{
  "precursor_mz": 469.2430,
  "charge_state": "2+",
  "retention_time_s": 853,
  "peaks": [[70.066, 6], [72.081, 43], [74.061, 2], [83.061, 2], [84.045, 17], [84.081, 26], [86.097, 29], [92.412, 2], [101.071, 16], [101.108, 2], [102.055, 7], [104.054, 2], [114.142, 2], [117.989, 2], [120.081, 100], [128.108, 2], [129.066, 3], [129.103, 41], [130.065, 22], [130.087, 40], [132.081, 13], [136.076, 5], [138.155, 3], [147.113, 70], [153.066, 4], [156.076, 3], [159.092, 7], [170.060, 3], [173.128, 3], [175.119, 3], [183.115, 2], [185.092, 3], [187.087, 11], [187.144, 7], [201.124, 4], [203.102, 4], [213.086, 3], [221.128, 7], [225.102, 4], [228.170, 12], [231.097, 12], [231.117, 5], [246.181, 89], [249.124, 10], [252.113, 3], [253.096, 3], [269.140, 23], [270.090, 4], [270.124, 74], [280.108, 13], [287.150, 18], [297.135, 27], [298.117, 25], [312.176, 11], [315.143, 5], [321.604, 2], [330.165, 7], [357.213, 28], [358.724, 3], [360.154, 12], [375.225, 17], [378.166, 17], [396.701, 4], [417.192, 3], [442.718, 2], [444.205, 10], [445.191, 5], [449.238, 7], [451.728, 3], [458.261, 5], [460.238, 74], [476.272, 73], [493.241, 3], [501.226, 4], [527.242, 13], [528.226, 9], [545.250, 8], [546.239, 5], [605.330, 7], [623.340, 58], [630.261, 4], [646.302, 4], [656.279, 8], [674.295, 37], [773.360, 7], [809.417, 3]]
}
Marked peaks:
| m/z | ion |
|---|---|
| 147.113 | y1 |
| 246.181 | y2 |
| 375.225 | y3 |
| 476.272 | y4 |
| 623.340 | y5 |
| 312.176 | y5^2 |
| 809.417 | y6 |
| 315.143 | b2 |
| 129.103 | y1-18 |
| 130.087 | y1-17 |
| 228.170 | y2-18 |
| 357.213 | y3-18 |
| 458.261 | y4-18 |
| 605.330 | y5-18 |
| 396.701 | y6-17^2 |
| 297.135 | b2-18 |
| 298.117 | b2-17 |
| 444.205 | b3-18 |
| 445.191 | b3-17 |
| 545.250 | b4-18 |
| 546.239 | b4-17 |
| 674.295 | b5-18 |
| 773.360 | b6-18 |
| 101.071 | a1 |
| 287.150 | a2 |
| 460.238 | prec-18^2 |
| 203.102 | int(TE-28) |
| 213.086 | int(TE-18) |
| 221.128 | int(FT-28) |
| 231.097 | int(TE) |
| 249.124 | int(FT) |
| 330.165 | int(TEV) |
| 360.154 | int(FTE-18) |
| 378.166 | int(FTE) |
| 72.081 | V immonium |
| 74.061 | T immonium |
| 84.045 | E-18 immonium |
| 84.081 | K-17 immonium |
| 101.108 | K immonium |
| 102.055 | E immonium |
| 120.081 | F immonium |
| 159.092 | W immonium |
Top candidate: QWFTEVK, probability 0.99
Mods: none | Chemical formula: C45H64N10O12 | Monoisotopic mass: 936.4705 Da | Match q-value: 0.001 | Order taken from the database: none

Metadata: Conditions of this sample: organism: unclassified Chromatiaceae bacterium; strain: isolate SS13; material: cells. Protease for the digest: trypsin. Acquired on Q Exactive HF.